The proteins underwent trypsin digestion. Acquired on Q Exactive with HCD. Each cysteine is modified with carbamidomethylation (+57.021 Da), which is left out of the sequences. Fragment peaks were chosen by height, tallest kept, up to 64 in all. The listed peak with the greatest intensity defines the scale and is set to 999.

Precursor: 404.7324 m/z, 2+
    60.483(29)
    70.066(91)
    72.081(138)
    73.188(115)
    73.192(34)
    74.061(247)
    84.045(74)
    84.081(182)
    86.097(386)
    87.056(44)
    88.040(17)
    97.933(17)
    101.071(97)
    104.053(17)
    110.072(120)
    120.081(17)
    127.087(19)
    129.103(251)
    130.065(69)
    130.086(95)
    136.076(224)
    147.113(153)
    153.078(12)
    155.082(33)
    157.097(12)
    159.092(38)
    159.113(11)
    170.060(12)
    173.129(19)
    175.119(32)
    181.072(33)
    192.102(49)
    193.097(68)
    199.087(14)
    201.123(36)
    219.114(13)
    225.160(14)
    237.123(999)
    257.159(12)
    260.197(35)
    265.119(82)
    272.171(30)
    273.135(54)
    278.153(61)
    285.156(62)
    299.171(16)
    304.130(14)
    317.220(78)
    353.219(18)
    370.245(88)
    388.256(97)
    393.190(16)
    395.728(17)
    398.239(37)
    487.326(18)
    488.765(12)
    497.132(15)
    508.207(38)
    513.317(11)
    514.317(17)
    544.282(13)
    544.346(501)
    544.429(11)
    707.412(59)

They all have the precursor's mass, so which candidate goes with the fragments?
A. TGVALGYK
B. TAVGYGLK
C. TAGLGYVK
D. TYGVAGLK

Answer: D
b and y ions matched to peaks: 2 for A, 4 for B, 2 for C and 8 for D.

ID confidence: 99%
Explained peaks: y1 (147.113); y2 (260.197); y3 (317.220); y4 (388.256); y5 (487.326); y6 (544.346); y7 (707.412); b2 (265.119); y1-H2O (129.103); y1-NH3 (130.086); y4-H2O (370.245); b3-H2O (304.130); a1 (74.061); a2 (237.123); precursor-H2O²⁺ (395.728); internal GV (157.097); internal GVAG (285.156); Imm-V (72.081); Imm-K-NH3 (84.081); Imm-L/I (86.097); Imm-Y (136.076)